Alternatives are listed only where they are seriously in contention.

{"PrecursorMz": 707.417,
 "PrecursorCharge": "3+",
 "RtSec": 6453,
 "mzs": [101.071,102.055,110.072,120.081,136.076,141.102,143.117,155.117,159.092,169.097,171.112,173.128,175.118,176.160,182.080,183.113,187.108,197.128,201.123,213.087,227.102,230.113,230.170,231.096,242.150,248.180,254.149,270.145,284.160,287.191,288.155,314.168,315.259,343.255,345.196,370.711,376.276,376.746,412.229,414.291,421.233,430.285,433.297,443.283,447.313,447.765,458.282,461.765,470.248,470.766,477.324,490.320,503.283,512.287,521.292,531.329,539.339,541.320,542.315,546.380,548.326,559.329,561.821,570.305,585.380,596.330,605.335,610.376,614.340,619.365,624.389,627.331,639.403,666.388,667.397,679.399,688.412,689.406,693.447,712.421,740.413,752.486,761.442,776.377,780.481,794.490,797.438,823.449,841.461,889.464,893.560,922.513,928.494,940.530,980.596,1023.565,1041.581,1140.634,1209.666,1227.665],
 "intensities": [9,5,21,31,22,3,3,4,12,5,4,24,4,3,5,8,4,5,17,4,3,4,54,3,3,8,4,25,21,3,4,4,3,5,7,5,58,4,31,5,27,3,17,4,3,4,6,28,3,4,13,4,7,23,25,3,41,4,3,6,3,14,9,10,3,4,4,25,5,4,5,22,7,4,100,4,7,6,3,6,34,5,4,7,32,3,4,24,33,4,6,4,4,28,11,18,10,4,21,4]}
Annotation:
376.276 y1 +K(+229.16)
539.339 y2 +Y
610.376 y3 +A
667.397 y4 +G
780.481 y5 +I
893.560 y6 +L
980.596 y7 +S
287.191 b1 +(+229.16)-G
570.305 b4 +PGE
627.331 b5 +G
740.413 b6 +L
841.461 b7 +T
940.530 b8 +V
1041.581 b9 +T
531.329 y8-H2O++
823.449 b7-H2O
922.513 b8-H2O
1023.565 b9-H2O
1209.666 b11-H2O
542.315 a4
712.421 a6
143.117 internal-GL-CO
169.097 internal-VS-H2O
171.112 internal-GL
173.128 internal-TV-CO
183.113 internal-TV-H2O
187.108 internal-VS
201.123 internal-TV
242.150 internal-IGA
270.145 internal-TVS-H2O
288.155 internal-TVS
102.055 Imm-E
136.076 Imm-Y
230.170 tag ion
Suggested sequence: (+229.16)-GPGEGLTVTVSLIGAYK(+229.16) - 99%
PTMs: a TMT 6/10/11-plex tag on the N-terminus and a TMT 6/10/11-plex tag on K17; Chemical formula: C91[13C]8H164N20[15N]2O28; Bond coverage: 14 of 16; From protein: Procollagen C-endopeptidase enhancer (PCOLCE, A0A8C0YXT5); Organism: Canis lupus; Observed mass: 2119.229 Da; Stretches of unproven order: P2-E4

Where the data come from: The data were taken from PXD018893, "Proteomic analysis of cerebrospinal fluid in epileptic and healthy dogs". The sample analysed here came from Canis lupus familiaris. enzyme=trypsin. Spectra from Q Exactive Plus.